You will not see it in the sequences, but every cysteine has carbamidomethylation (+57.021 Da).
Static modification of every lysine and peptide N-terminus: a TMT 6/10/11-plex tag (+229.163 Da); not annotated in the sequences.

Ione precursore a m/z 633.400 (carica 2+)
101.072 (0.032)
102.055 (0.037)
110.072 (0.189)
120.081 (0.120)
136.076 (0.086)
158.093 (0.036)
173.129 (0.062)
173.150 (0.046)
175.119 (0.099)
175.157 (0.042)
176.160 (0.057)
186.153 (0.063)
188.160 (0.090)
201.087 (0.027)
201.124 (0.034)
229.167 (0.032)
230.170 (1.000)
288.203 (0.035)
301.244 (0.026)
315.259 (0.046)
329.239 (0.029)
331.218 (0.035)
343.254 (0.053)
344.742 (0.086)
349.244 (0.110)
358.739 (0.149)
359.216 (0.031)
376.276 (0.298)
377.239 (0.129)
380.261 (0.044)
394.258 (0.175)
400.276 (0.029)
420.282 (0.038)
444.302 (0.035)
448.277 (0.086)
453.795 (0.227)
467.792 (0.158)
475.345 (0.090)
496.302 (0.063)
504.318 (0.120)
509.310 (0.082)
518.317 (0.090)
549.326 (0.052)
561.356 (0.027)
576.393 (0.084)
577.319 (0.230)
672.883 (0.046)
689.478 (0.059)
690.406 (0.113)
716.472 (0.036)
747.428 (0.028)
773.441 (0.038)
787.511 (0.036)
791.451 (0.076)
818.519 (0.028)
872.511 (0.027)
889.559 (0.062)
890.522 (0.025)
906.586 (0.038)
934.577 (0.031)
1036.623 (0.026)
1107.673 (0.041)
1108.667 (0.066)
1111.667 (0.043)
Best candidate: FAELTVK
Match probability: 0.99
Modified residues: only the fixed ones
Monoisotopic mass: 1264.7797 Da
Bond coverage: 6 of 6
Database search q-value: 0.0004
Protein match: Mitochondrial 10-formyltetrahydrofolate dehydrogenase (Aldh1l2, Q8K009)
Precursor neutral mass: 1264.785 Da
Order not shown by the fragments: none
Assigned peaks:
mz,ion
102.055,immonium E
120.081,immonium F
230.170,whole tag
349.244,a1
376.276,y1
377.239,b1
420.282,a2
448.277,b2
475.345,y2
549.326,a3
576.393,y3
577.319,b3
689.478,y4
690.406,b4
773.441,b5-18
791.451,b5
818.519,y5
872.511,b6-18
889.559,y6
890.522,b6

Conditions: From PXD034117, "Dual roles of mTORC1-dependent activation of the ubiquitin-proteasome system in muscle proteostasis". Sampled organism(s): Mus musculus. The proteins had been digested by trypsin. The spectra were recorded on Q Exactive HF.